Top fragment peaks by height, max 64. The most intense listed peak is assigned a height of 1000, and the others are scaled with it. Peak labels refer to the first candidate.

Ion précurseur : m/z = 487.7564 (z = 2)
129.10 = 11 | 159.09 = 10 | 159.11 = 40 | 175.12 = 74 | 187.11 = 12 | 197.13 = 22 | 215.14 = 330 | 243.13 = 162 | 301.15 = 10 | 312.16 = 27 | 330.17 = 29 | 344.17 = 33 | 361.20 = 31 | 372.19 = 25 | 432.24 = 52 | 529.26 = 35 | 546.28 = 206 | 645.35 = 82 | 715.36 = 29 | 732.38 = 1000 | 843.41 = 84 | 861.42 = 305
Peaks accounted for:
175.12,y1 +R
361.20,y2 +W
432.24,y3 +A
546.28,y4 +N
645.35,y5 +V
732.38,y6 +S
861.42,y7 +E
243.13,b2 +LE
330.17,b3 +S
344.17,y2-NH3
529.26,y4-NH3
715.36,y6-NH3
843.41,y7-H2O
312.16,b3-H2O
215.14,a2
159.11,int. SV-CO
187.11,int. SV
372.19,int. SVNA
159.09,immonium W
Proposed peptides:
1. LESVNAWR, 0.99
Modifications: none
Chemical formula: C43H67N13O13
Error: +0.1 ppm
Cleavages seen: 7 of 7
Organism: Trichoplusia ni
Order taken from the database: none

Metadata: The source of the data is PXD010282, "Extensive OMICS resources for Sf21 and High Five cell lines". Species in the dataset: Spodoptera frugiperda and Trichoplusia ni. The enzyme used for digestion was trypsin. The peak lists were processed by MaxQuant, which moves fragments of known charge to their 1+ m/z.